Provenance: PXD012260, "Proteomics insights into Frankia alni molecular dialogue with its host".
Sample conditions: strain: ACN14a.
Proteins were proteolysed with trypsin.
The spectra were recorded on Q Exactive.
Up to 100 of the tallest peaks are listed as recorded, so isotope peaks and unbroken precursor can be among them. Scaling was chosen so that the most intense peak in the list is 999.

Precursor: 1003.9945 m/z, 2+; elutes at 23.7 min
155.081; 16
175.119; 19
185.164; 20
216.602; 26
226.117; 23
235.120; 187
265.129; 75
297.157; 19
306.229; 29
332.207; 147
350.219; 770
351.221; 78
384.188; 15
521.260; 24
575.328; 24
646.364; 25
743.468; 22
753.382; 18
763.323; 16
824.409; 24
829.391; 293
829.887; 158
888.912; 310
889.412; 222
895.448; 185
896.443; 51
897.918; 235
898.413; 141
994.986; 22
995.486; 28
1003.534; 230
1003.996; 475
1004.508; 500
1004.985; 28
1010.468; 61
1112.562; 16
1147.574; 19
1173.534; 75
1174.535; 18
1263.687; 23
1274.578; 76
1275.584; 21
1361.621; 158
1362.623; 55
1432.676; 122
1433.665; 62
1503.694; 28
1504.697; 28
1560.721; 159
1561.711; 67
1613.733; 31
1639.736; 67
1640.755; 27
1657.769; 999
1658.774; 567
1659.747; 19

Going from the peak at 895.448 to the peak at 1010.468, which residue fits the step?
Gap of 115.020 observed, consistent with residue mass 115.027 for aspartate (D).

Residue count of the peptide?
Residues: 20.

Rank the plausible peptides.
1. LVHPGAASTYDATTTTTGSR (confident)

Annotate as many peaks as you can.
* 1657.769 = y17
* 350.219 = b3
* 1658.774 = y17 M+1
* 1003.996 = precursor²⁺
* 888.912 = y18-H2O²⁺
* 829.391 = y17²⁺
* 897.918 = y18²⁺
* 889.412 = y18-H2O²⁺ M+1
* 235.120 = int. HP
* 895.448 = y9
* 1560.721 = y16
* 829.887 = y17²⁺ M+1
* 1361.621 = y13
* 332.207 = b3-H2O
* 898.413 = y18²⁺ M+1
* 1432.676 = y14
* 351.221 = b3 M+1
* 1274.578 = y12
* 1173.534 = y11
* 1639.736 = y17-H2O
* 1561.711 = y16 M+1
* 1010.468 = y10
* 1362.623 = y13 M+1
* 1503.694 = y15
* 1504.697 = y15 M+1
* 995.486 = precursor-H2O²⁺ M+1
* 646.364 = b7
* 824.409 = y8
* 521.260 = y5
* 575.328 = b6
* 226.117 = int. PGA
* 994.986 = precursor-H2O²⁺
* 1275.584 = y12 M+1
* 185.164 = a2
* 175.119 = y1
* 297.157 = int. PGAA
* 1174.535 = y11 M+1
* 155.081 = int. PG
* 384.188 = int. PGAAS

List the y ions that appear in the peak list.
y1, y5, y8, y9, y10, y11, y12, y13, y14, y15, y16, y17 and y18.

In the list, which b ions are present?
b3, b6 and b7.

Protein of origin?
non-specific serine/threonine protein kinase (FRAAL6867, Q0RAQ0), residues 116 to 135.